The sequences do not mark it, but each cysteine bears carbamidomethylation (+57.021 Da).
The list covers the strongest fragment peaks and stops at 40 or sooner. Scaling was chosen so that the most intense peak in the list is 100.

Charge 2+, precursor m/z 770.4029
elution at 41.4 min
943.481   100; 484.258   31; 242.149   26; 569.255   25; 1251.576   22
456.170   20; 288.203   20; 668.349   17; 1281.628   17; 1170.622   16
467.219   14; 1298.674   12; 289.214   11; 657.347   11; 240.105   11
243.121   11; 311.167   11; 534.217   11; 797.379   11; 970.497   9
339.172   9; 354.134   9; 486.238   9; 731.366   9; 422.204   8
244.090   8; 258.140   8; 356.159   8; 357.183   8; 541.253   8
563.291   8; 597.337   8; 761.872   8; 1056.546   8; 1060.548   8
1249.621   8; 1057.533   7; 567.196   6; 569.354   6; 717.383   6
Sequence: IQQNIPDNELVEK
P(correct): 90%
Chemical formula: C66H110N18O24
Precursor error: -1.8 ppm
Share of listed intensity explained: 45%
Cleavages seen: 4 of 12
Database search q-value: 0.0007
Explained peaks:
943.481  y8
1056.546  y9
1170.622  y10
1298.674  y11
242.149  b2
484.258  b4
597.337  b5
258.140  y2-H2O
1281.628  y11-NH3
467.219  b4-NH3
339.172  internal NEL-H2O
357.183  internal NEL

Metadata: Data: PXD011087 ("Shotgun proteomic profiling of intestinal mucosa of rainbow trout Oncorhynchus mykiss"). Source species: Oncorhynchus mykiss. Experimental condition: material: posterior intestinal mucosa; treatment: Yersinia ruckeri biotype 2 (A7959-11) bath exposure; time: 3 days post exposure; extract: FASP tryptic digest. Enzymatic digestion was performed using trypsin. The instrument in this experiment was TripleTOF 5600.